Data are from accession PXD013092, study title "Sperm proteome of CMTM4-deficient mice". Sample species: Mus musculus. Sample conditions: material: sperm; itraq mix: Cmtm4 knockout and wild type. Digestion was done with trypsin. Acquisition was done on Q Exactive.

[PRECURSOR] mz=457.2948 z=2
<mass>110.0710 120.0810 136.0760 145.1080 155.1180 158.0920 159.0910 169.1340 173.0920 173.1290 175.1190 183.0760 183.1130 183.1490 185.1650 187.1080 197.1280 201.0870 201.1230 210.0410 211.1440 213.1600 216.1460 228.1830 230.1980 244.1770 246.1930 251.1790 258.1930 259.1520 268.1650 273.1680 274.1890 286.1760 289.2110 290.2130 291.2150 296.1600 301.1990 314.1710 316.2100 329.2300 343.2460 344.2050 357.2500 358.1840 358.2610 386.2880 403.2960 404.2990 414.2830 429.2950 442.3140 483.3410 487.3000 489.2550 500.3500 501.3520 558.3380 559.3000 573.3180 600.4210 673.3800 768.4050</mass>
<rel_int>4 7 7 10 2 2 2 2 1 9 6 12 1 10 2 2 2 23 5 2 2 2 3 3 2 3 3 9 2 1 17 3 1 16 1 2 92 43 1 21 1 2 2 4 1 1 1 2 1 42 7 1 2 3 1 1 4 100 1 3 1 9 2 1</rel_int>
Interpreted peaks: 291.2150 (y1 +K(+144.10)), 404.2990 (y2 +L), 501.3520 (y3 +P), 600.4210 (y4 +V), 201.0870 (b2 +(+42.01)-AS), 314.1710 (b3 +L), 274.1890 (y1-NH3), 386.2880 (y2-H2O), 483.3410 (y3-H2O), 183.0760 (b2-H2O), 296.1600 (b3-H2O), 173.0920 (a2), 286.1760 (a3), 169.1340 (int(VP-CO)), 173.1290 (int(SL-CO)), 183.1130 (int(SL-H2O)), 183.1490 (int(PL-CO)), 185.1650 (int(LV-CO)), 197.1280 (int(VP)), 201.1230 (int(SL)), 211.1440 (int(PL)), 213.1600 (int(LV)), 145.1080 (whole tag)
Match: (+42.01)-ASLVPLK(+144.10) 0.99
PTMs: acetylation on the N-terminus and an iTRAQ 4-plex tag on K7
Elemental formula: C40[13C]3H76N9[15N]O11
Calculated mass: 912.5766 Da
Precursor mass error: -1.7 ppm
Backbone bonds with an ion: 5 of 6
From protein: ATP synthase F(0) complex subunit f, mitochondrial (Atp5mf, P56135)
Neutral mass: 912.575 Da
Stretches of unproven order: A1-S2